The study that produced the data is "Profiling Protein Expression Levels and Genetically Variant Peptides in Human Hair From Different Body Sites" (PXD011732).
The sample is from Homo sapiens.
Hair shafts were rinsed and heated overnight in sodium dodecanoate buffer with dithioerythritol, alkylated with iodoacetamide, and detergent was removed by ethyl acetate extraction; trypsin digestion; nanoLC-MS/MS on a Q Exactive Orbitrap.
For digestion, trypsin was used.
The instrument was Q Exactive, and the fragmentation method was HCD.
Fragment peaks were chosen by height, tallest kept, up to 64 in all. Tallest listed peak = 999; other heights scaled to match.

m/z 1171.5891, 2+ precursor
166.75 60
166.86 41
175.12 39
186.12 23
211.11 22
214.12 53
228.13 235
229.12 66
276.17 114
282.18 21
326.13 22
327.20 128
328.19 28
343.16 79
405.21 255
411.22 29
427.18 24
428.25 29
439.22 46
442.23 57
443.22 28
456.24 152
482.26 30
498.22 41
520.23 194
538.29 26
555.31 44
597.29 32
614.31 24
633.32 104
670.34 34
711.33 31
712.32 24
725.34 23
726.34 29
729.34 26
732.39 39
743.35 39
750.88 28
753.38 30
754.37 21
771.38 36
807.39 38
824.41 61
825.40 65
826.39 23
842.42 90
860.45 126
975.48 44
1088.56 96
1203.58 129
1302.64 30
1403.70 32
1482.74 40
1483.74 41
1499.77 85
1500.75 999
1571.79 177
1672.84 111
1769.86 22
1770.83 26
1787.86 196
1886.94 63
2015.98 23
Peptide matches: {"LNVEVDTAPTVDLN[+0.9840]QVLN[+0.9840]ETR": 0.95}
PTMs: deamidation on N14 and deamidation on N18
Elemental formula: C99H164N26O39
Error: -0.5 ppm
Matched intensity: 86%
Cleavages seen: 19 of 20
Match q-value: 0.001
Species: Homo sapiens
Precursor neutral mass: 2341.164 Da
Identified fragments:
* 175.12 = y1
* 186.12 = int(NV-CO)
* 211.11 = b2-NH3
* 214.12 = int(NV)
* 228.13 = b2
* 229.12 = int(VE)
* 276.17 = y2
* 327.20 = b3
* 328.19 = int(VEV)
* 343.16 = int(NVE)
* 405.21 = y3
* 428.25 = a4
* 439.22 = b4-NH3
* 442.23 = int(NVEV)
* 443.22 = int(VEVD)
* 456.24 = b4
* 520.23 = y4
* 538.29 = b5-NH3
* 555.31 = b5
* 633.32 = y5
* 670.34 = b6
* 732.39 = y6
* 750.88 = y13++
* 753.38 = b7-H2O
* 754.37 = b7-NH3
* 771.38 = b7
* 824.41 = b8-H2O
* 825.40 = b8-NH3
* 842.42 = b8
* 860.45 = y7
* 975.48 = y8
* 1088.56 = y9
* 1203.58 = y10
* 1302.64 = y11
* 1403.70 = y12
* 1483.74 = y13-NH3
* 1500.75 = y13
* 1571.79 = y14
* 1672.84 = y15
* 1769.86 = y16-H2O
* 1770.83 = y16-NH3
* 1787.86 = y16
* 1886.94 = y17
* 2015.98 = y18